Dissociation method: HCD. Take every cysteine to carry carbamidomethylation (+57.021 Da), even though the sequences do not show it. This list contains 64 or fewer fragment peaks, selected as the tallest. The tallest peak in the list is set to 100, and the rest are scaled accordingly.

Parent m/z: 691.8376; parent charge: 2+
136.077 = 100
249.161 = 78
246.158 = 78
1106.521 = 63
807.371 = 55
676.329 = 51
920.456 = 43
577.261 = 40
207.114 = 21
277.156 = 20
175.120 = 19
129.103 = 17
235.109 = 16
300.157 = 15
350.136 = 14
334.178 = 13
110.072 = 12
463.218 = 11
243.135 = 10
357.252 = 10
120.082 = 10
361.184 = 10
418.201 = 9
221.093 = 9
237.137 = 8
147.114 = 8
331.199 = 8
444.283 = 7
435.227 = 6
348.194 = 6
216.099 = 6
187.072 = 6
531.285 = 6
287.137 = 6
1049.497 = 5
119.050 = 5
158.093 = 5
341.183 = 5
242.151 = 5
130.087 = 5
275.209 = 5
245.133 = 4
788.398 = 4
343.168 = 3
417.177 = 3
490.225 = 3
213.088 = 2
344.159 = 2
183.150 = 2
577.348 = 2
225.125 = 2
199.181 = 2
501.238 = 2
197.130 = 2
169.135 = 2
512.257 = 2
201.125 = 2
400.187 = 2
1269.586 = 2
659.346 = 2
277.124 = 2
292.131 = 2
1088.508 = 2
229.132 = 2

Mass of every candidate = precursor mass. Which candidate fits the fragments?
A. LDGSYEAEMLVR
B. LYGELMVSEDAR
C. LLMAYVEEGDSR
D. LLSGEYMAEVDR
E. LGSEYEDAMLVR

(B)
Counting the matched b and y ions gives 2 for A, 14 for B, 2 for C, 2 for D and 2 for E.

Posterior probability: 99%
Ion assignments: y1 at 175.120, y2 at 246.158, y3 at 361.184, y4 at 490.225, y5 at 577.261, y6 at 676.329, y7 at 807.371, y8 at 920.456, y9 at 1049.497, y10 at 1106.521, y11 at 1269.586, b2 at 277.156, b3 at 334.178, b4 at 463.218, y1-NH3 at 158.093, y2-NH3 at 229.132, y3-NH3 at 344.159, y10-H2O at 1088.508, a2 at 249.161, a4 at 435.227, internal GE at 187.072, internal YG at 221.093, internal EL-H2O at 225.125, internal EL at 243.135, internal LM at 245.133, internal GEL at 300.157, internal YGE at 350.136, imm Y at 136.077